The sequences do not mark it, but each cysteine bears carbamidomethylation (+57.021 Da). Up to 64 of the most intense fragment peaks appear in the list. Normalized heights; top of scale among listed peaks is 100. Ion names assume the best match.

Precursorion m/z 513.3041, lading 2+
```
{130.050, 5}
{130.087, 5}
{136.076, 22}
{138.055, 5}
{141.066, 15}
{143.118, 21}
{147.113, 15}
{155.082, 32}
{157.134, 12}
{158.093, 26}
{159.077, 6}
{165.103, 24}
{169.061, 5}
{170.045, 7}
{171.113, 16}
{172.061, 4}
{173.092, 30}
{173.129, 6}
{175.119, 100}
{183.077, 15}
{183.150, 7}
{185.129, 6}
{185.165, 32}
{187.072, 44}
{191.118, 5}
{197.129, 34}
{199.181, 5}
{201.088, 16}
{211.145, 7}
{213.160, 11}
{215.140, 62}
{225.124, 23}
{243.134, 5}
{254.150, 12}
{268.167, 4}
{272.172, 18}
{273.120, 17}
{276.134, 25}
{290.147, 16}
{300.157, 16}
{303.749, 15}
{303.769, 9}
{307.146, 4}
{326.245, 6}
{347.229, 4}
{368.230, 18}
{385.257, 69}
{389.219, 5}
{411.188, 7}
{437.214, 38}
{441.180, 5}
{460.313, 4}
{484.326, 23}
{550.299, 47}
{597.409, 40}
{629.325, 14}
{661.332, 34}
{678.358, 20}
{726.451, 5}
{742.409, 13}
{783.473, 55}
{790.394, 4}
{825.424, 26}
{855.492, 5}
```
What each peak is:
y1	175.119
y3	385.257
a2	215.140
y7	783.473
y5	597.409
y1-NH3	158.093
b2-H2O	225.124
y4	484.326
y3-NH3	368.230
b3	300.157
b4-H2O	411.188
y6	726.451
b2	243.134
Proposed sequence: ELGELVPLR
ID confidence: 0.99
Modifications: none | Calculated mass: 1024.5917 Da | Mass error: +1.9 ppm | Intensity explained: 37% | Bonds covered: 6 of 8 | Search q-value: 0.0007 | Source protein: Nuclear mitotic apparatus protein 1 (NUMA1, A0A9L0S6T0) | Measured neutral mass: 1024.594 Da | Residues the ladder does not order: E1-L2, P7-L8

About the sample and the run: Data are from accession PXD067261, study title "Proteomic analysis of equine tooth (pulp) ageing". Biological source: Equus caballus. Experimental condition: material: dental pulp of cheek tooth; extract: guanidine hydrochloride extract. Digestion enzyme: trypsin. Analysis was carried out on Q Exactive HF.